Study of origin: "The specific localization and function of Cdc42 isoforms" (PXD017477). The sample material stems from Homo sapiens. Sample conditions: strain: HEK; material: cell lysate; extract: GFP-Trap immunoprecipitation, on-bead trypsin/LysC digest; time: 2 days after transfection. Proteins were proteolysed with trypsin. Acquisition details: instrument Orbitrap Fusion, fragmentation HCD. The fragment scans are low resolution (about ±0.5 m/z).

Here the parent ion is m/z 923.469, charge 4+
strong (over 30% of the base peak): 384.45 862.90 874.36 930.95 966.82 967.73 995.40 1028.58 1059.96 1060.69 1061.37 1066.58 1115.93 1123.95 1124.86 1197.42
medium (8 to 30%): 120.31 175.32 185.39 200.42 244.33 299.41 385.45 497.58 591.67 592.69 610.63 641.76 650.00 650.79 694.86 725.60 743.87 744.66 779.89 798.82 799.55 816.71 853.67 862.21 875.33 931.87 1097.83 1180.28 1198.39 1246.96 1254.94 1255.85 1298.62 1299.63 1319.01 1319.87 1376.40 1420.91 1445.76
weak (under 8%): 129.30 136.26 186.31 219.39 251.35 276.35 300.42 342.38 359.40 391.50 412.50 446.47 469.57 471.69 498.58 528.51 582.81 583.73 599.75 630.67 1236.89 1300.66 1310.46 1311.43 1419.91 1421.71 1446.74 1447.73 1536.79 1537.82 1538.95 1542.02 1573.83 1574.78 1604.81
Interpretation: FVHLLDQSDQDFQEELDLMKMREEVITLIR, confident, 99%
Formula: C162H260N42O52S2; Calculated monoisotopic mass: 3689.8433 Da; Explained intensity: 37%; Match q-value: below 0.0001; Source protein: Ras GTPase-activating-like protein IQGAP1 (IQGAP1, P46940); Protein's organism: Homo sapiens
Fragment ions: {"y1": 175.32, "b9++": 528.51, "y10++": 630.67, "b11++": 650.00, "b6": 725.60, "y19+++": 798.82, "y13++": 816.71, "b7": 853.67, "y14++": 874.36, "y15++": 930.95, "y16++": 995.40, "y17++": 1059.96, "b27+++ or y27-NH3+++": 1097.83, "y18++": 1123.95, "y19++": 1197.42, "y20++": 1254.94, "b11": 1298.62, "b11 isotope": 1299.63, "y21++": 1319.01, "y22++": 1376.40, "y23++": 1419.91, "b12": 1445.76, "b12 isotope": 1446.74, "b13": 1573.83, "b13 isotope": 1574.78}